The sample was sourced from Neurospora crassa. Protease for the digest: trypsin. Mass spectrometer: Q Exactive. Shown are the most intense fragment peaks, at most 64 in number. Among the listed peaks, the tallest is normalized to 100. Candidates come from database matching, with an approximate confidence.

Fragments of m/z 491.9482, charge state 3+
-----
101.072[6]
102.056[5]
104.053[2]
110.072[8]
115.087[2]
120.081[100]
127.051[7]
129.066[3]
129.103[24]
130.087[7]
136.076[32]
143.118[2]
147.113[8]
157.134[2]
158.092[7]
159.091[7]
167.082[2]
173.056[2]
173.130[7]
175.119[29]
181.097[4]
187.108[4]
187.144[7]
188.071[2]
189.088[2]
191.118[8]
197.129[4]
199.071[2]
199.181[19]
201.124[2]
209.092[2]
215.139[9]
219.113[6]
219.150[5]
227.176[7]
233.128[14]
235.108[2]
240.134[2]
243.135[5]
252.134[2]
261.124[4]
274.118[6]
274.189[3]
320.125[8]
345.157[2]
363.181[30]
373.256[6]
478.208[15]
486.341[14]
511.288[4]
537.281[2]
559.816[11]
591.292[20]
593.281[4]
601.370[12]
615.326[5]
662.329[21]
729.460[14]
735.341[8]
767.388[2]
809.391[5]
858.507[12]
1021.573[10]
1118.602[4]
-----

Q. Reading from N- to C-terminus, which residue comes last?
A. Arginine, R.

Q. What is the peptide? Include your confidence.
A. ILEPYEKDLVVR
Chance of being right: 99%
Lower-ranked matches: -

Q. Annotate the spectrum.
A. y1 +R = 175.119, y2 +V = 274.189, y3 +V = 373.256, y4 +L = 486.341, y5 +D = 601.370, y6 +K = 729.460, y7 +E = 858.507, y8 +Y = 1021.573, y8^2+ = 511.288, y9^2+ +P = 559.816, b2 +IL = 227.176, y1-17 = 158.092, y10-18^2+ = 615.326, a2 = 199.181, E immonium = 102.056, Y immonium = 136.076

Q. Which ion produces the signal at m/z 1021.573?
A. The ion observed at m/z 1021.573 is y8. It represents the last 8 residues (YEKDLVVR), charge 1+.

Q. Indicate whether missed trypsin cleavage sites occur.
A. 1 missed, following K7.

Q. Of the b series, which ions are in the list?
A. b2.

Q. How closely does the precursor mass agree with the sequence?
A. Theoretical m/z 491.9486; mass error -0.8 ppm.